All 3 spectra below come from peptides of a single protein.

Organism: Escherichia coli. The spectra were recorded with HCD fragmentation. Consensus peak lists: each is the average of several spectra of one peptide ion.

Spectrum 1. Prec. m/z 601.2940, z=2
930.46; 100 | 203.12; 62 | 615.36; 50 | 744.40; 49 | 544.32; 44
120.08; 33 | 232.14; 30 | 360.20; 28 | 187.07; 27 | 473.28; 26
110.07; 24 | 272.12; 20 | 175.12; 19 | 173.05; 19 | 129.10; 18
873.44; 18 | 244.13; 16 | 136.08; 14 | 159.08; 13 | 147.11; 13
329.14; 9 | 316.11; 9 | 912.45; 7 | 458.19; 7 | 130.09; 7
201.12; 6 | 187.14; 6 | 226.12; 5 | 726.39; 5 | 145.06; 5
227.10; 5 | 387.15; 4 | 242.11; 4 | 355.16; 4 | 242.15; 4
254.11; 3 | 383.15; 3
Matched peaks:
175.12 → y1
232.14 → y2
360.20 → y3
473.28 → y4
544.32 → y5
615.36 → y6
744.40 → y7
873.44 → y8
930.46 → y9
173.05 → b2
272.12 → b3
329.14 → b4
458.19 → b5
726.39 → y7-H2O
912.45 → y9-H2O
254.11 → b3-H2O
145.06 → a2
244.13 → a3
159.08 → int(GE-CO)
187.07 → int(GE)
242.15 → int(IQ)
316.11 → int(GEE)
387.15 → int(GEEA)
Peptide matches: {"DGVGEEAAIQGR": "confident"}

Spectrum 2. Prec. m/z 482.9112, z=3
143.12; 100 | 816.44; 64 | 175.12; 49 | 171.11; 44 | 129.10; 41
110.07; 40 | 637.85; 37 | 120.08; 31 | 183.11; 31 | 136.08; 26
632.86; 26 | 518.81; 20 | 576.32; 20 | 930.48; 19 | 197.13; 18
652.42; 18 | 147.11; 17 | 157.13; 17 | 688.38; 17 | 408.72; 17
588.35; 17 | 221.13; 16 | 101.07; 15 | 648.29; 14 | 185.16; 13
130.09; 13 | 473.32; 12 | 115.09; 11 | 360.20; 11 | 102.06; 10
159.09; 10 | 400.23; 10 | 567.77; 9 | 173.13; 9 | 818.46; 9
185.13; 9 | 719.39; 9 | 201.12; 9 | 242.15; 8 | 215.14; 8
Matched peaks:
473.32 → y4
588.35 → y5
719.39 → y6
360.20 → y6^2
816.44 → y7
408.72 → y7^2
930.48 → y8
567.77 → y10^2
171.11 → b2
242.15 → b3
143.12 → a2
Peptide matches: {"AVAAGM(+15.99)NPMDLKRG": "confident"}

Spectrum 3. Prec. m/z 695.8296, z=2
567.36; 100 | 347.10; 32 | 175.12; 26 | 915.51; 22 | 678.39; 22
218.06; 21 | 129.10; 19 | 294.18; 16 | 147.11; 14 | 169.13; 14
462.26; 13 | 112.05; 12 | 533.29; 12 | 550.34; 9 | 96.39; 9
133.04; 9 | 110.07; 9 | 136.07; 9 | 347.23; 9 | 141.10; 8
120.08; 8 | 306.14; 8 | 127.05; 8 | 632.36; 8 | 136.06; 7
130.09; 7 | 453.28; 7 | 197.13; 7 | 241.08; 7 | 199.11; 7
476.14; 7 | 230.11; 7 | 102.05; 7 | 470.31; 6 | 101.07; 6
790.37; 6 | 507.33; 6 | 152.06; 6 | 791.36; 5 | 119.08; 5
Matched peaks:
147.11 → y1
347.23 → y3
462.26 → y4
533.29 → y5
632.36 → y6
915.51 → y9
218.06 → b2
347.10 → b3
476.14 → b4
129.10 → y1-H2O
130.09 → y1-NH3
133.04 → a1
102.05 → immonium E
Peptide matches: {"C(+57.02)GEEPSVVAN(+0.98)TVK": "confident"}

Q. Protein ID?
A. Chaperonin GroEL (groEL, P0A6F5).

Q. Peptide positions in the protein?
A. AVAAGMNPMDLKRG (106-119), DGVGEEAAIQGR (334-345), CGEEPSVVANTVK (458-470).

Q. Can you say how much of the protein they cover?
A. 39/548 residues (7%).